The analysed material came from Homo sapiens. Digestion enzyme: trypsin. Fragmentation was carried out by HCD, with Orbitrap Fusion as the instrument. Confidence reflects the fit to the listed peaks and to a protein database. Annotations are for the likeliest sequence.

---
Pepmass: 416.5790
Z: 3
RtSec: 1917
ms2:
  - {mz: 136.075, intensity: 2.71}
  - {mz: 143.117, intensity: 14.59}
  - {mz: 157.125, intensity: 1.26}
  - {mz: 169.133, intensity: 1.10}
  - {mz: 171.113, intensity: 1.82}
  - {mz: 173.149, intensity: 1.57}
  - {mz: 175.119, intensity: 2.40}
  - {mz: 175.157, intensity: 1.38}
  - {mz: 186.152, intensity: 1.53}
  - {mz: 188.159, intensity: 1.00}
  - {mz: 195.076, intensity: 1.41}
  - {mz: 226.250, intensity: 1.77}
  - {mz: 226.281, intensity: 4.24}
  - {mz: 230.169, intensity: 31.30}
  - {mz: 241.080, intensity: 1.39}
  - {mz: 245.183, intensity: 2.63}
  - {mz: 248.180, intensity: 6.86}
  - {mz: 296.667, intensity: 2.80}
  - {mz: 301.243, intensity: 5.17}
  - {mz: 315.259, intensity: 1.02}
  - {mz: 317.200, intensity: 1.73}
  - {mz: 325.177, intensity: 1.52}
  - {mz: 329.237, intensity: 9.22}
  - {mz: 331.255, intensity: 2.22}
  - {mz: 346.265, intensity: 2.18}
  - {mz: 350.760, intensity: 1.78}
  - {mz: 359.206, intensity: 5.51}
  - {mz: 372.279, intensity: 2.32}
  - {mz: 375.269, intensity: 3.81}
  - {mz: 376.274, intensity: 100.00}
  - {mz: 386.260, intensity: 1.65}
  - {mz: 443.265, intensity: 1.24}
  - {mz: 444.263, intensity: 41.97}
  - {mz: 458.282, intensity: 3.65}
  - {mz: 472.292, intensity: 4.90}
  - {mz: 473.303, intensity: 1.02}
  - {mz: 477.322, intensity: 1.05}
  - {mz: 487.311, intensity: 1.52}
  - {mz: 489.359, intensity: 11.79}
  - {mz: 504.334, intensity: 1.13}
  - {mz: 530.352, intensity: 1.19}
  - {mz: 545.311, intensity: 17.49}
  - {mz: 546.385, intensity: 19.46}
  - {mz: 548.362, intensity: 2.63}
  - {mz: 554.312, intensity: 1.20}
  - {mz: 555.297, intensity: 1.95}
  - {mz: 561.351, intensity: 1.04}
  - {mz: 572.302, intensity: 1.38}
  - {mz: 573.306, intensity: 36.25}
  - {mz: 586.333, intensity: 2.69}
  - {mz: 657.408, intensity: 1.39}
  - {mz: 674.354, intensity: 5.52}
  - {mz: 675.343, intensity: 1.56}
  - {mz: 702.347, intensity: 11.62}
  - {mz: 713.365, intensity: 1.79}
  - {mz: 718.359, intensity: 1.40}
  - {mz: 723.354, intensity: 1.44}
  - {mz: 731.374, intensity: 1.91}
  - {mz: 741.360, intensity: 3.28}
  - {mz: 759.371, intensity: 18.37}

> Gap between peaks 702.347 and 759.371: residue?
The residue matching the gap of 57.024 is glycine (G), residue mass 57.021.

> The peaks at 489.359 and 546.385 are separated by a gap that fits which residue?
The separation is 57.026, consistent with glycine (G) at residue mass 57.021.

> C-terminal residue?
Lysine, symbol K.

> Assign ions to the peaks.
376.274 = y(1), 489.359 = y(2), 245.183 = y(2)^2, 546.385 = y(3), 329.237 = b(1), 444.263 = b(2), 573.306 = b(3), 702.347 = b(4), 759.371 = b(5), 657.408 = y(4)-H2O, 555.297 = b(3)-H2O, 741.360 = b(5)-H2O, 301.243 = a(1), 545.311 = a(3), 674.354 = a(4), 731.374 = a(5), 143.117 = internal GL-CO, 171.113 = internal GL, 230.169 = intact tag

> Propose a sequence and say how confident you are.
(+229.16)-VDEEGLK(+229.16) [98%]

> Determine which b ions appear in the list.
b1, b2, b3, b4 and b5.